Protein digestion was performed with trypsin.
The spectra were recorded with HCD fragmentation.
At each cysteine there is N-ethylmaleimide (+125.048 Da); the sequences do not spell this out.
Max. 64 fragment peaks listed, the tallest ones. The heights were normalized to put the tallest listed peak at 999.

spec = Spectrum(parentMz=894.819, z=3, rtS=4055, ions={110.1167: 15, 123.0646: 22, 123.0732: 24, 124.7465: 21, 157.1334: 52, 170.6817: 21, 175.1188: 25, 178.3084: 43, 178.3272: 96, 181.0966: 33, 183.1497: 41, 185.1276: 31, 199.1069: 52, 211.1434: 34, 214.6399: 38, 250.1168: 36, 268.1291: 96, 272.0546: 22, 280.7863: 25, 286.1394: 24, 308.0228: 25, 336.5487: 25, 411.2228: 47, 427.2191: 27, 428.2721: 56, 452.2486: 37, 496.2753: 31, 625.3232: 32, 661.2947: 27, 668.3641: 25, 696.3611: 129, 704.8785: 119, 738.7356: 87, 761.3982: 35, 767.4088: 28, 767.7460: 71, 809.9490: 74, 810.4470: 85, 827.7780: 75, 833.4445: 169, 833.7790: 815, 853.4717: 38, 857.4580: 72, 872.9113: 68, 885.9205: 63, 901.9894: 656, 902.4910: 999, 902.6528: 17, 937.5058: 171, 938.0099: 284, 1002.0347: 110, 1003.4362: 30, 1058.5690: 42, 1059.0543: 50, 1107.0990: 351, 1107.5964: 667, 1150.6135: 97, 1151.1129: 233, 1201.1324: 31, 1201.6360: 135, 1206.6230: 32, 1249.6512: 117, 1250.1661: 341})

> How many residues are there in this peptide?
It has 26 residues.

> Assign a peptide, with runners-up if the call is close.
1. LAPTSPIEAPSPLPPSPTISSVDRPR: almost certain

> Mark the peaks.
m/z 175.1188: y1
m/z 428.2721: y3
m/z 214.6399: y3 2+
m/z 704.8785: y13 2+
m/z 809.9490: y15 2+
m/z 853.4717: y16 2+
m/z 901.9894: y17 2+
m/z 937.5058: y18 2+
m/z 1002.0347: y19 2+
m/z 1058.5690: y20 2+
m/z 1107.0990: y21 2+
m/z 1150.6135: y22 2+
m/z 1201.1324: y23 2+
m/z 1249.6512: y24 2+
m/z 833.4445: y24 3+
m/z 185.1276: b2
m/z 696.3611: y13-NH3 2+
m/z 452.2486: b5-H2O
m/z 157.1334: a2
m/z 268.1291: PTS-H2O internal
m/z 286.1394: PTS internal
m/z 411.2228: PIEA internal
m/z 427.2191: SPIE internal
m/z 496.2753: PTSPI internal
m/z 810.4470: y15 2+ isotope
m/z 902.4910: y17 2+ isotope
m/z 938.0099: y18 2+ isotope
m/z 1107.5964: y21 2+ isotope
m/z 1151.1129: y22 2+ isotope